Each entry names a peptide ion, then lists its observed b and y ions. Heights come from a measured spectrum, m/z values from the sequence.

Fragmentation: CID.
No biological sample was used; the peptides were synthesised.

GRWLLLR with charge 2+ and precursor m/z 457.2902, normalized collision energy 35
175.119 | 649 y1
214.130 | 200 b2
288.203 | 160 y2
313.692 | 20 b5++
350.729 | 50 y5++
370.234 | 20 b6++
400.209 | 160 b3
401.287 | 390 y3
428.779 | 110 y6++
513.293 | 160 b4
514.371 | 490 y4
626.377 | 679 b5
700.450 | 969 y5
739.461 | 999 b6

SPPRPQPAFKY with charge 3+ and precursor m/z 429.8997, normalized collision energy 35
182.081 | 10 y1
185.092 | 60 b2
313.171 | 10 y5++
332.182 | 10 b6++
503.777 | 10 y8++
552.303 | 999 y9++
625.334 | 20 y5

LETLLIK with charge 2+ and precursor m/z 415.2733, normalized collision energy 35
147.113 | 30 y1
243.134 | 410 b2
243.686 | 40 y4++
260.197 | 30 y2
344.182 | 30 b3
373.281 | 40 y3
486.365 | 40 y4
570.350 | 30 b5
587.413 | 999 y5
683.434 | 30 b6
716.455 | 120 y6

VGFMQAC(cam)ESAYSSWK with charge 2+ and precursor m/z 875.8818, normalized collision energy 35
304.166 | 80 b3
333.192 | 90 y2
414.698 | 10 y7++
420.224 | 150 y3
435.206 | 50 b4
479.219 | 10 y8++
507.256 | 430 y4
559.235 | 20 y9++
563.265 | 140 b5
594.753 | 20 y10++
634.302 | 170 b6
658.782 | 80 y11++
670.320 | 340 y5
724.303 | 280 y12++
741.357 | 270 y6
794.332 | 130 b7
797.837 | 110 y13++
826.348 | 90 y14++
828.389 | 509 y7
923.375 | 150 b8
957.431 | 330 y8
1010.407 | 60 b9
1081.444 | 130 b10
1117.462 | 909 y9
1188.499 | 999 y10
1244.507 | 220 b11
1316.558 | 460 y11
1331.539 | 80 b12
1418.572 | 40 b13
1447.598 | 80 y12
1604.651 | 60 b14

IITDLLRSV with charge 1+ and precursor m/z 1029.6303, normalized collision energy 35
361.219 | 20 y3
443.250 | 120 b4
474.303 | 30 y4
556.334 | 180 b5
587.388 | 999 y5
669.418 | 90 b6
702.414 | 90 y6
803.462 | 120 y7
825.519 | 519 b7
912.551 | 230 b8

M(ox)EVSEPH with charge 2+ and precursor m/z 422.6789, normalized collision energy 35
156.077 | 76 y1
235.106 | 271 y4++
253.130 | 673 y2
277.085 | 554 b2
284.640 | 33 y5++
349.161 | 22 y6++
376.154 | 793 b3
382.172 | 109 y3
463.186 | 65 b4
469.204 | 999 y4
568.273 | 966 y5
592.228 | 282 b5
689.281 | 11 b6
697.315 | 54 y6